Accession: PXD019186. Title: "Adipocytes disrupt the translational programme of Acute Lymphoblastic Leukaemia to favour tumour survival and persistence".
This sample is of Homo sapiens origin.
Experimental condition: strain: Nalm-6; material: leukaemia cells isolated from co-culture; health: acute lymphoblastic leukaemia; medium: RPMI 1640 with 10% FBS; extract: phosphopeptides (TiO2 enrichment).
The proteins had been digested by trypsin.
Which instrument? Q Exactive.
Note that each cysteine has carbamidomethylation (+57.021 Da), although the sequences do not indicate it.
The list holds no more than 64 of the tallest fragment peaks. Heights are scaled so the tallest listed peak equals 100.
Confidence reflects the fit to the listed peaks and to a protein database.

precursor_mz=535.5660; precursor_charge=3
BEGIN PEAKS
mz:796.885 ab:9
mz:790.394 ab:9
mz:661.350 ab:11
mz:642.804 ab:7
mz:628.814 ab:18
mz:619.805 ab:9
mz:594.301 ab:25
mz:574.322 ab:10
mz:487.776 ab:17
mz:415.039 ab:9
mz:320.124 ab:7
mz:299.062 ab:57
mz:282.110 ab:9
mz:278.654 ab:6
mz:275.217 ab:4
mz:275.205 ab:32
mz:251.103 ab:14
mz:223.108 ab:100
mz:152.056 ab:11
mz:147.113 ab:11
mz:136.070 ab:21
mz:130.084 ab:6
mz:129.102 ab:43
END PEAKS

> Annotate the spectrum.
147.113 = y1+; 275.205 = y2+; 574.322 = y5+; 661.350 = y6+; 790.394 = y7+; 594.301 = y11++; 251.103 = b2+; 129.102 = y1-H2O+; 130.084 = y1-NH3+; 278.654 = y5-H2O++; 628.814 = y12-H3PO4++; 320.124 = b3-H3PO4+; 223.108 = a2+

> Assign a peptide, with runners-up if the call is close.
SYS(ph)PDGKESPSDKK
Match confidence: secure

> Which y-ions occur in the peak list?
y1, y2, y5, y6, y7 and y11.

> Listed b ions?
b2.

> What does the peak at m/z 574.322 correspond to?
The ion observed at m/z 574.322 is y5+. It represents the last 5 residues (PSDKK), charge 1+.

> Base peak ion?
Ion a2+ is the peak at m/z 223.108: the first 2 residues (SY), charge 1+, minus CO.